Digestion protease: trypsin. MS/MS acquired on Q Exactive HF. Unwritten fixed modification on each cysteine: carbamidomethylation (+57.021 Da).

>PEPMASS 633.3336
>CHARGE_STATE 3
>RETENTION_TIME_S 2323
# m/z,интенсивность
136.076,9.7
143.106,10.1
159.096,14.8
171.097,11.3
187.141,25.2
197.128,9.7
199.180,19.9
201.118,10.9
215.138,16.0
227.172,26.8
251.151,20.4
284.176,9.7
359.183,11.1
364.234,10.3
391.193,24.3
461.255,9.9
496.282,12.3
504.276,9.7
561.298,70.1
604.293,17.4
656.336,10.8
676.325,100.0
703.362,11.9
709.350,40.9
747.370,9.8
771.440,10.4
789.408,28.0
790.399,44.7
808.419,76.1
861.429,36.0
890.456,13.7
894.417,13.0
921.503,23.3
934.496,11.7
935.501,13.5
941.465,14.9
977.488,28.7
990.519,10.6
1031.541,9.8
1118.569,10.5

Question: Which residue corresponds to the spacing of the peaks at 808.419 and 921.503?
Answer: That is a gap of 113.084, so it matches leucine or isoleucine (L/I) (residue mass 113.084).

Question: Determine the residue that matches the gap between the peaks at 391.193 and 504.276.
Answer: They sit 113.083 apart, and that matches leucine or isoleucine (L/I) (residue mass 113.084).

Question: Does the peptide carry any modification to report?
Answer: No, there is none to report.

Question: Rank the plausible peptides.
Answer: LHLSEEVLSTLDGISRE [near certain]

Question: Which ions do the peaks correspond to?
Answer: {"y3": 391.193, "y4": 504.276, "y5": 561.298, "y6": 676.325, "y7": 789.408, "y8": 890.456, "y9": 977.488, "b2": 251.151, "b3": 364.234, "b6": 709.350, "b7": 808.419, "b8": 921.503, "b8^2": 461.255, "b9-H2O": 990.519, "internal TL-H2O": 197.128, "internal TL": 215.138}
Further peaks fit a co-eluting peptide: ILVAVGNISGIASVDDQVK (3+), giving y5 604.293, y6 703.362, y8 861.429, y10 1031.541, y11 1118.569